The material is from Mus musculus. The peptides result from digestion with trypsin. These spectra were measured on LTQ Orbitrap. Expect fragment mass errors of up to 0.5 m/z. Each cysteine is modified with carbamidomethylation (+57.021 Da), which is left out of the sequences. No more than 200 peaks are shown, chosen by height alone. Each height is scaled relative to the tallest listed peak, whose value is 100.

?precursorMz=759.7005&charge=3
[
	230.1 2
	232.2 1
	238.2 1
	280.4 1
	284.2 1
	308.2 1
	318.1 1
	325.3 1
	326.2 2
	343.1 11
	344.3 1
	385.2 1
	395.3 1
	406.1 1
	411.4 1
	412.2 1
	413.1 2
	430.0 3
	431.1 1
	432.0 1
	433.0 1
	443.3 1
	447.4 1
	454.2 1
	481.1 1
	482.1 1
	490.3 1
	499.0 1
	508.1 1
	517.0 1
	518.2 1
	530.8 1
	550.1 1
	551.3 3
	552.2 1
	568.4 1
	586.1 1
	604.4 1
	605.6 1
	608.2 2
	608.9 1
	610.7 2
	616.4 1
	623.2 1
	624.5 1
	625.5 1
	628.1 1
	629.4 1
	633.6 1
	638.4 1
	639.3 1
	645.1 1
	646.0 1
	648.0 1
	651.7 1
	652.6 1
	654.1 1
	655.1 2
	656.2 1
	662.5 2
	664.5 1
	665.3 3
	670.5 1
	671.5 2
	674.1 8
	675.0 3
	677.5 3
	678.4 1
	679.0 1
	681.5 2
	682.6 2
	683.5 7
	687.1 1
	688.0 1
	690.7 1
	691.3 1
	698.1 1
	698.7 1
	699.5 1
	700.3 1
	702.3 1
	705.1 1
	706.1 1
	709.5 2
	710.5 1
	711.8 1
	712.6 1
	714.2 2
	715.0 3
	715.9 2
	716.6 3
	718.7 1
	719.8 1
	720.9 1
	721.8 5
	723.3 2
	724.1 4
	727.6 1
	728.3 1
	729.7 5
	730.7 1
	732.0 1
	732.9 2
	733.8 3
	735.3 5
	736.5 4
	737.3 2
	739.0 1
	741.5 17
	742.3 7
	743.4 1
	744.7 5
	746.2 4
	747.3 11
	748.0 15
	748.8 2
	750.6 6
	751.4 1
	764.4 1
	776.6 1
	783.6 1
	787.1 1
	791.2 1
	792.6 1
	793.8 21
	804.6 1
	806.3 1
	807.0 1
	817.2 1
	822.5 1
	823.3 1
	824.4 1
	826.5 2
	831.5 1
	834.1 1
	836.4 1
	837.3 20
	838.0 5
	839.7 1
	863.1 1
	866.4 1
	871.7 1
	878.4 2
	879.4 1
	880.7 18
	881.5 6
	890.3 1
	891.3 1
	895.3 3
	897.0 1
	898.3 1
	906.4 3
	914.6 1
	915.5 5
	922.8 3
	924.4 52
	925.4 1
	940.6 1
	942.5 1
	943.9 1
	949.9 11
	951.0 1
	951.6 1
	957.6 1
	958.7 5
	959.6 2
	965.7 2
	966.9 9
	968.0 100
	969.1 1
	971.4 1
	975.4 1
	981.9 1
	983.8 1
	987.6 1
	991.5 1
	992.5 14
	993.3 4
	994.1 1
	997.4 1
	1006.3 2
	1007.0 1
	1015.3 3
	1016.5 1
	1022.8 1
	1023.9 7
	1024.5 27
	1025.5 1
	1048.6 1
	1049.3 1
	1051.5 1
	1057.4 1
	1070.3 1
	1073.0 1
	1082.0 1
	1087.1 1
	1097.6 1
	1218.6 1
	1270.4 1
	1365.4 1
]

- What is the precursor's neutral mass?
  2276.080 Da. Working: subtract the proton mass 1.00728 from the m/z, then multiply by 3.

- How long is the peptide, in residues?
  Residues: 22.

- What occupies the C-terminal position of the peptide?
  Arginine (R)

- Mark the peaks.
  608.2 y11^2+
665.3 y12^2+ +N
793.8 y15^2+ +GSL
837.3 y16^2+ +S
880.7 y17^2+ +S
924.4 y18^2+ +S
968.0 y19^2+ +S
1024.5 y20^2+ +L
683.5 y20^3+
343.1 b3 +NDL
748.0 b8

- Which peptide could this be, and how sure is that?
  NDLSSSSGSLNLSHGSSSLEHR(+6.02) - confident

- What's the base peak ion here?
  What appears at m/z 968.0 is y19^2+, namely the last 19 residues (SSSSGSLNLSHGSSSLEHR), charge 2+.

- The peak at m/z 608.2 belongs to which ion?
  Peak m/z 608.2 -> y11^2+: the last 11 residues (LSHGSSSLEHR), charge 2+.